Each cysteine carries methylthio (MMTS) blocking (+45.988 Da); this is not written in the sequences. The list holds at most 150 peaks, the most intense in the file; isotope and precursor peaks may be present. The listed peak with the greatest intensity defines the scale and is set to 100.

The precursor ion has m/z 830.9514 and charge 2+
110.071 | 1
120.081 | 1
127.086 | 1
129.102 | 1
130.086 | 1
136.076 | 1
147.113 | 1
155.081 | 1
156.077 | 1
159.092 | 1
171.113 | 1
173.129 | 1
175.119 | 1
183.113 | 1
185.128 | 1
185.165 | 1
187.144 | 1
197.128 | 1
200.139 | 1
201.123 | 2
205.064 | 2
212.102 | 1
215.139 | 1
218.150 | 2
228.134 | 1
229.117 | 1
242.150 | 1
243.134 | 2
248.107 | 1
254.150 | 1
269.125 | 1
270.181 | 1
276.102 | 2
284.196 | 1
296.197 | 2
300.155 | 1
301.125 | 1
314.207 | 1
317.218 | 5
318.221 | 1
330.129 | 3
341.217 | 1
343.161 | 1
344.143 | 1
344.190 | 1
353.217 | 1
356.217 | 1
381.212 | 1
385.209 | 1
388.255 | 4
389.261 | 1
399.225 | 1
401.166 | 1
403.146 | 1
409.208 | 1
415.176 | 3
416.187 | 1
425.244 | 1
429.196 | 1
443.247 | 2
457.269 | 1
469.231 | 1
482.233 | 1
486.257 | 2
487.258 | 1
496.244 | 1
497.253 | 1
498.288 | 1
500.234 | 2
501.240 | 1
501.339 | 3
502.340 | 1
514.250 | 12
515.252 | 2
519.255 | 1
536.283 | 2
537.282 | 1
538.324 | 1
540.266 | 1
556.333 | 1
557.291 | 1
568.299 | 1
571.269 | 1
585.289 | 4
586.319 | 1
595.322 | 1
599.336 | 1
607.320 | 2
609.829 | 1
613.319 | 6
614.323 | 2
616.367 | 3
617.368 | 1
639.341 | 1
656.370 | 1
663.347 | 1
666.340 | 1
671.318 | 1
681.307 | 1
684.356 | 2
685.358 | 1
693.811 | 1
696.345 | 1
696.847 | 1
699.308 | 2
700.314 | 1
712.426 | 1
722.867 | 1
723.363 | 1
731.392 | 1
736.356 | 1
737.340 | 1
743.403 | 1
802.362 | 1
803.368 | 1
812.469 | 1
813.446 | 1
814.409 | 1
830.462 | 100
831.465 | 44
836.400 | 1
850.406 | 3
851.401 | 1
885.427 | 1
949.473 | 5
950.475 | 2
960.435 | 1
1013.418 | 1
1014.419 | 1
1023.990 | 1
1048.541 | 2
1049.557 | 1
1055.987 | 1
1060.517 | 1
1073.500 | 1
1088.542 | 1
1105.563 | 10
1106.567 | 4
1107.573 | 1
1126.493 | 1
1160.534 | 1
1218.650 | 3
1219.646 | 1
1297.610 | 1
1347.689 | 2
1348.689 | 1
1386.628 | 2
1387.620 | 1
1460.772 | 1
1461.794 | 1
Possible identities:
  VTLEIGVVNEAPYTR, confident, 99%
PTMs: none | Elemental formula: C74H121N19O24 | Monoisotopic mass: 1659.8832 Da | Mass error: +3.0 ppm | Explained intensity: 18% | Bonds covered: 11 of 14 | Source protein: Desmocollin 2 (Dsc2, D3ZJR7) | Location: 431-445 | Protein's organism: Rattus norvegicus | Measured neutral mass: 1659.888 Da | Residues the ladder does not order: V1-T2, P12-T14
Peak identities: 136.076 imm Y | 173.129 a2 | 175.119 y1 | 183.113 b2-H2O | 201.123 b2 | 270.181 internal-IGV | 296.197 b3-H2O | 300.155 internal-EIG | 314.207 b3 | 343.161 internal-VNE | 356.217 internal-LEI | 399.225 internal-EIGV | 443.247 b4 | 457.269 internal-TLEI | 519.255 y4-NH3 | 536.283 y4 | 537.282 y4 isotope | 538.324 b5-H2O | 556.333 b5 | 607.320 y5 | 609.829 y11++ | 712.426 b7 | 736.356 y6 | 850.406 y7 | 949.473 y8 | 950.475 y8 isotope | 1048.541 y9 | 1088.542 y10-NH3 | 1105.563 y10 | 1106.567 y10 isotope | 1107.573 y10 2nd isotope | 1218.650 y11 | 1219.646 y11 isotope | 1347.689 y12 | 1348.689 y12 isotope | 1460.772 y13

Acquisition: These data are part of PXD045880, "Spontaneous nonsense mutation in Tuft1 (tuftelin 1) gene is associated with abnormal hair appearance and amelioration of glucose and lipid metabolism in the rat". Sample: Rattus norvegicus. Cleaved with trypsin. Setup: Orbitrap Exploris 480, HCD.